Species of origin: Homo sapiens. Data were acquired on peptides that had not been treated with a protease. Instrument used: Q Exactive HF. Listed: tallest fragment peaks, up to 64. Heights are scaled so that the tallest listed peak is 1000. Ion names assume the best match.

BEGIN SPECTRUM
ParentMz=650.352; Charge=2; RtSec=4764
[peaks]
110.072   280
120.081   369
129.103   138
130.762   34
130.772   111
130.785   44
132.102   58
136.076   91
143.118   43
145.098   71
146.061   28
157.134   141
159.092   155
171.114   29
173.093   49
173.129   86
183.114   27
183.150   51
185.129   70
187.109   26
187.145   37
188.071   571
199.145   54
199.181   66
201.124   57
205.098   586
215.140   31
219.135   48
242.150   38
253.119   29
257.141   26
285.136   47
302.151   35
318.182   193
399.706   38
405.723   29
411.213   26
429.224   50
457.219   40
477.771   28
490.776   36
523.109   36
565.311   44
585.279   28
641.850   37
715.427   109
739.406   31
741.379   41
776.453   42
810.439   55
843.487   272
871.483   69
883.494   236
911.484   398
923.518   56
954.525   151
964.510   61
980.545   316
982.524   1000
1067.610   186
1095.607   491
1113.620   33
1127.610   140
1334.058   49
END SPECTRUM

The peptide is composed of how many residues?
It contains 11 residues.

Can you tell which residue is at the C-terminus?
W, tryptophan.

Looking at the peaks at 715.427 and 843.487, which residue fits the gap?
For a gap of 128.060, the match is glutamine (Q), with residue mass 128.059.

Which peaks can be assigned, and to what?
110.072 (imm. H) | 120.081 (imm. F) | 143.118 (int GI-CO) | 145.098 (a(2)) | 157.134 (int IA-CO) | 159.092 (imm. W) | 171.114 (int GI) | 173.093 (b(2)) | 185.129 (int IA) | 205.098 (y(1)) | 242.150 (int GIA) | 257.141 (int FH-CO) | 285.136 (int FH) | 302.151 (b(3)-H2O) | 318.182 (y(2)) | 399.706 (b(7) 2+) | 429.224 (a(4)) | 457.219 (b(4)) | 490.776 (y(8) 2+) | 585.279 (b(5)) | 715.427 (y(6)) | 741.379 (b(6)) | 843.487 (y(7)) | 883.494 (a(8)) | 911.484 (b(8)) | 954.525 (a(9)) | 964.510 (b(9)-H2O) | 980.545 (y(8)) | 982.524 (b(9)) | 1067.610 (a(10)) | 1095.607 (b(10)) | 1127.610 (y(9))

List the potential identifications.
1. ATFHQRGIALW [firm, 99%]

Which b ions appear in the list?
b2, b4, b5, b6, b7, b8, b9 and b10.

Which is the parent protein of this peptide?
Eukaryotic translation initiation factor 3 subunit B (EIF3B, P55884), residues 350 to 360.

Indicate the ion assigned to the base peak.
What appears at m/z 982.524 is b(9), namely the first 9 residues (ATFHQRGIA), charge 1+.